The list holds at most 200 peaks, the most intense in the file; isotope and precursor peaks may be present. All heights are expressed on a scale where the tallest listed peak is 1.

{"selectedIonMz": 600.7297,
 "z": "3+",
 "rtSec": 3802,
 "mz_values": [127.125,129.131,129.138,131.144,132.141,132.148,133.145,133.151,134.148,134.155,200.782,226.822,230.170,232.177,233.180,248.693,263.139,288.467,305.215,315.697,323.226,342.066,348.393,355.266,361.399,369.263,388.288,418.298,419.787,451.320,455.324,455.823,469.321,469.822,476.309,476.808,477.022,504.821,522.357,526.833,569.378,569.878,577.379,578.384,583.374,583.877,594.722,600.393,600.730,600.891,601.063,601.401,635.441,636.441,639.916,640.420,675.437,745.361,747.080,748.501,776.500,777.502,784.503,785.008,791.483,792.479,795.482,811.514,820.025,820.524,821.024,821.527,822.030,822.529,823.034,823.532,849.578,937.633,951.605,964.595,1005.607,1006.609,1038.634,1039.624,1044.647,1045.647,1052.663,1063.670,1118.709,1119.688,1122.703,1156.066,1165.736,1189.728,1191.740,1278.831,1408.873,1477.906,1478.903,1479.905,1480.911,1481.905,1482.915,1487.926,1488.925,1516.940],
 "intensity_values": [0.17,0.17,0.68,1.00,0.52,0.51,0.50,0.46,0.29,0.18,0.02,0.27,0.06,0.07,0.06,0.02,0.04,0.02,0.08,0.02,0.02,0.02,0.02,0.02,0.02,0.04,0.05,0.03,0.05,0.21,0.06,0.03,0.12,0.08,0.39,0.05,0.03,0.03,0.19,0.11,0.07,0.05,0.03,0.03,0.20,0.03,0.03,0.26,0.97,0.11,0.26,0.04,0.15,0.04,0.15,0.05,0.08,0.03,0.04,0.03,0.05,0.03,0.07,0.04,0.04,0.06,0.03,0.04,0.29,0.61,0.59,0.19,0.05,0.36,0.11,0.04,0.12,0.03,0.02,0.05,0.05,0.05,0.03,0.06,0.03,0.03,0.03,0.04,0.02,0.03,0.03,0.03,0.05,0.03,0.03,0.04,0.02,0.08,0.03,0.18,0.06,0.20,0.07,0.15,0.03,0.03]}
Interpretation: [TMTpro]-K[TMTpro]VDTILAK[TMTpro], probability 0.99
Modified residues: a TMTpro tag on the N-terminus, a TMTpro tag on K1 and a TMTpro tag on K8 | Molecular formula: C64[13C]21H149N13[15N]6O21 | Precursor error: -1.6 ppm | Matched intensity: 58% | Measured neutral mass: 1799.167 Da
Peak labels:
- reporter ion, 127.125
- reporter ion, 129.131
- reporter ion, 129.138
- reporter ion, 131.144
- reporter ion, 132.141
- reporter ion, 132.148
- reporter ion, 133.145
- reporter ion, 133.151
- reporter ion, 134.148
- reporter ion, 134.155
- intact tag, 305.215
- b1(2+), 369.263
- y1, 451.320
- b3(2+), 476.309
- b3(2+)+i, 476.808
- y2, 522.357
- b4(2+), 526.833
- b5(2+), 583.374
- b5(2+)+i, 583.877
- precursor-H2O(3+), 594.722
- precursor(3+), 600.730
- precursor(3+)+i, 601.063
- precursor(3+)+2i, 601.401
- y3, 635.441
- y3+i, 636.441
- b6(2+), 639.916
- b6(2+)+i, 640.420
- b7(2+), 675.437
- y5, 849.578
- b3, 951.605
- y6, 964.595
- b4, 1052.663
- y7, 1063.670
- b5, 1165.736
- b6, 1278.831

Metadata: For digestion, trypsin was used. What were the spectra measured on? Orbitrap Fusion Lumos.